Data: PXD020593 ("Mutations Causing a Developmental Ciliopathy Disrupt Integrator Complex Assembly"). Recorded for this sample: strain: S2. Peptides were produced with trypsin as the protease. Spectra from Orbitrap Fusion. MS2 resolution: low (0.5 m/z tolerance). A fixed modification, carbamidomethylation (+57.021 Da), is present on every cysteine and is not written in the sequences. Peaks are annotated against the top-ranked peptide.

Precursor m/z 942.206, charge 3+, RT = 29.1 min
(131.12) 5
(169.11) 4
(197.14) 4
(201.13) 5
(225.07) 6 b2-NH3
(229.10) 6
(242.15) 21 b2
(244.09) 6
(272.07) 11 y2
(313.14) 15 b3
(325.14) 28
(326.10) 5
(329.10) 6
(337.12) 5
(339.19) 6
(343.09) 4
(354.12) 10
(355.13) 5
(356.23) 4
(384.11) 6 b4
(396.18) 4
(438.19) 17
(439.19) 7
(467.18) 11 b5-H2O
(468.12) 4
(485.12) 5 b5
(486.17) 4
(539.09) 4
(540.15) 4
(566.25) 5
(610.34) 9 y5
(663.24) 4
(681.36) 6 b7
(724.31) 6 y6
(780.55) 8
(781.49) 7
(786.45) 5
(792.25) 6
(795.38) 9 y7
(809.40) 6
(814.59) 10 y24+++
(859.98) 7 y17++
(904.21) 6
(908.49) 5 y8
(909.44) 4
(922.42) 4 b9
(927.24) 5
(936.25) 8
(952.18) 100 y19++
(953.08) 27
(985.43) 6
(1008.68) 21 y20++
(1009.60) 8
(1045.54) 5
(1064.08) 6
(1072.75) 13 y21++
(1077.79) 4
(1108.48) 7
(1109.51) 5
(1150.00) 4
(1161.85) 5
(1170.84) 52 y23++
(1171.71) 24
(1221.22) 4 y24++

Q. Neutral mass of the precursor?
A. The expression (m/z − 1.00728) × 3 evaluates to 2823.596 Da.

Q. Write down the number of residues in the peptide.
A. 28 residues in total.

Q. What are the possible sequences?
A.
1. IQAATPVQIPSTGPGAQVSLLANPLKPR, 99%

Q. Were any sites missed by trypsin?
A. No, none.